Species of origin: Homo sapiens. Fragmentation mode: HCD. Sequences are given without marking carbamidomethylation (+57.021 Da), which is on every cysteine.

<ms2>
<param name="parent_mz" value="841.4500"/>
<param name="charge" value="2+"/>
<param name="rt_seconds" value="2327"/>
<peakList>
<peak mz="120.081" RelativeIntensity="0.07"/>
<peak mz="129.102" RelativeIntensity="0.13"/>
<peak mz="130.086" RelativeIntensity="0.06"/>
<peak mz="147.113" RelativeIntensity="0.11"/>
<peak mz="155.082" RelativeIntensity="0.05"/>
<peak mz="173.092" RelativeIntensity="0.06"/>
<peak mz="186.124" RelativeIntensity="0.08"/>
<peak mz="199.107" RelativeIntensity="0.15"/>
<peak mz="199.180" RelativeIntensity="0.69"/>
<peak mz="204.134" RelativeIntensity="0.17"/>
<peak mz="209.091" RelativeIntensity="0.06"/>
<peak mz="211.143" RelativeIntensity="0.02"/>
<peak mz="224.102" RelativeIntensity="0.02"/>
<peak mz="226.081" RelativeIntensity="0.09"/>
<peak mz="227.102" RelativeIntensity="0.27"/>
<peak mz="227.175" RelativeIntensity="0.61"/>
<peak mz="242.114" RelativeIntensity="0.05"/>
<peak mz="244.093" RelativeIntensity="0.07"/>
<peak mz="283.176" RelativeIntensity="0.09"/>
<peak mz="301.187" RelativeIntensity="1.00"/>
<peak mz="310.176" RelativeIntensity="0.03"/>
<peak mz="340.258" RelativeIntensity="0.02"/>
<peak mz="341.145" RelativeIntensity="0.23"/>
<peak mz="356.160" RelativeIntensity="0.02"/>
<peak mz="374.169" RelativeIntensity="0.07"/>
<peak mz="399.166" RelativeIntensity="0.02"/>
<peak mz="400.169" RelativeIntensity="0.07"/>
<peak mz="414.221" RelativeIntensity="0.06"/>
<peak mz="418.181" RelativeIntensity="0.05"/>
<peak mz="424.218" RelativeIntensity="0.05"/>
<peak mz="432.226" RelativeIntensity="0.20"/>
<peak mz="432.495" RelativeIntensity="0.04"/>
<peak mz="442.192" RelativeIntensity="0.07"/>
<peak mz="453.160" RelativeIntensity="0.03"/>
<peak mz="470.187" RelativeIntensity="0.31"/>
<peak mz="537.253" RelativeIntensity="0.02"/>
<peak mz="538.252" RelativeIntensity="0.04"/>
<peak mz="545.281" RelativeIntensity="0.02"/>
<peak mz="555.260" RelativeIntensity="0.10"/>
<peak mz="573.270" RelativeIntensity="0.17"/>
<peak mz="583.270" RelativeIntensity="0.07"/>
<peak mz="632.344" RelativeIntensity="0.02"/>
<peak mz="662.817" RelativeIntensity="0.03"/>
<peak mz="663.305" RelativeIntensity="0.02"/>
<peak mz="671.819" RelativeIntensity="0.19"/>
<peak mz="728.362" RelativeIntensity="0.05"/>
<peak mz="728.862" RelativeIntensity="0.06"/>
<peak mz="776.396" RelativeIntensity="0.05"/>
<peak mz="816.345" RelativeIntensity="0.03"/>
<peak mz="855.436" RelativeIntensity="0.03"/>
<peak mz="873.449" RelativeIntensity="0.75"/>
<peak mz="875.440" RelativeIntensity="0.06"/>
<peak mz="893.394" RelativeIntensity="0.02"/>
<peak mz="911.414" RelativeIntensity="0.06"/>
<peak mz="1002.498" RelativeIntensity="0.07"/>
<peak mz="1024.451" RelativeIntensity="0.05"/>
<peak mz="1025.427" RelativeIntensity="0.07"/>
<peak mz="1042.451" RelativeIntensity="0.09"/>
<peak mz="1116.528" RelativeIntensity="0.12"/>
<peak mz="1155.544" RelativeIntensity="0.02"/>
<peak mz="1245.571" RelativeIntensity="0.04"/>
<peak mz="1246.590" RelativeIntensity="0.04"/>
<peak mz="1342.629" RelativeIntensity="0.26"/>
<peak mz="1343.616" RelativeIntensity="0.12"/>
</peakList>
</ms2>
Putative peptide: LILPENEPGSSIMPGK
Chance of being right: 0.90
Mods: none | Error: +5.8 ppm | Backbone bonds with an ion: 12 of 15 | Protein: Fumarate hydratase, mitochondrial (FH, P07954) | Location: 356-371 | Precursor neutral mass: 1680.885 Da | Order taken from the database: G9-S10, S11-I12
Fragment assignments: y1 = 147.113; y2 = 204.134; y3 = 301.187; y4 = 432.226; y6 = 632.344; y8 = 776.396; y9 = 873.449; y10 = 1002.498; y11 = 1116.528; y12 = 1245.571; y13 = 1342.629; y13++ = 671.819; y14++ = 728.362; b2 = 227.175; b3 = 340.258; y1-H2O = 129.102; y1-NH3 = 130.086; y2-H2O = 186.124; y3-H2O = 283.176; y9-H2O = 855.436; y13-H2O++ = 662.817; y13-NH3++ = 663.305; a2 = 199.180; internal PG = 155.082; internal PE-CO = 199.107; internal PE-H2O = 209.091; internal LP = 211.143; internal PGS-H2O = 224.102; internal EN-H2O = 226.081; internal PE = 227.102; internal PGS = 242.114; internal EN = 244.093; internal PEN = 341.145; internal PENE = 470.187; internal PGSSIM = 573.270; y14++ iso1 = 728.862